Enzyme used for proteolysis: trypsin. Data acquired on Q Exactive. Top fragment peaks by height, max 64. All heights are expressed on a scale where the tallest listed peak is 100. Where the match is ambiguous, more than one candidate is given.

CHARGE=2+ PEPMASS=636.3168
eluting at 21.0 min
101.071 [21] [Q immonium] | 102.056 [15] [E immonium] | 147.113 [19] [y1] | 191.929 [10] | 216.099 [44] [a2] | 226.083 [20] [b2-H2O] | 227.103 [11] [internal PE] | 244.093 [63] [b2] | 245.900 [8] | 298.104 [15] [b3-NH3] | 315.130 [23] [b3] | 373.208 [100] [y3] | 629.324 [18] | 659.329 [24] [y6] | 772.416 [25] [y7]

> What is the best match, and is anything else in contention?
1) NEAGQISAQPEK | 0.99